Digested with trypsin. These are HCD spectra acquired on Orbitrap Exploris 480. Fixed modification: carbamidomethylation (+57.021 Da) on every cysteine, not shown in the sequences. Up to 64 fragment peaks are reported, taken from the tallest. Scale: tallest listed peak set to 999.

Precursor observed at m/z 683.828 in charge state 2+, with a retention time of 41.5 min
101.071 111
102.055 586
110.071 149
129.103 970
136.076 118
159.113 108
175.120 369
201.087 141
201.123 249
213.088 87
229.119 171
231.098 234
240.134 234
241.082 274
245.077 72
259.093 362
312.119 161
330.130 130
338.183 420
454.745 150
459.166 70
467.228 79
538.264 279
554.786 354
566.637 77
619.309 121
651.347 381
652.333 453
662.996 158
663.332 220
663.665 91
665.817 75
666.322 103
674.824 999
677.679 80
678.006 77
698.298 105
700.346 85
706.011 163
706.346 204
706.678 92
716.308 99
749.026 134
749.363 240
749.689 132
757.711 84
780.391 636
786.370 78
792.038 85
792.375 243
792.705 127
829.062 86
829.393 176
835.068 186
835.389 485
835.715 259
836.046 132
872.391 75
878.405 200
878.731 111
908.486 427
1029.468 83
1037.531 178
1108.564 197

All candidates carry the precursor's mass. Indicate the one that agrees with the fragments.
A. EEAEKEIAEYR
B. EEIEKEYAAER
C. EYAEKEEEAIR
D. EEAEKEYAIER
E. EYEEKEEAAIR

Answer: A, EEAEKEIAEYR.

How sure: 99%
Labelled peaks: 102.055 is a1; 136.076 is imm. Y; 175.120 is y1; 201.087 is internal EA; 231.098 is a2; 241.082 is b2-H2O; 259.093 is b2; 312.119 is b3-H2O; 330.130 is b3; 338.183 is y2; 454.745 is y7²⁺; 467.228 is y3; 538.264 is y4; 554.786 is y9²⁺; 619.309 is y10²⁺; 651.347 is y5; 674.824 is precursor-H2O²⁺; 698.298 is b6-H2O; 716.308 is b6; 780.391 is y6; 829.393 is b7; 908.486 is y7; 1029.468 is b9; 1037.531 is y8; 1108.564 is y9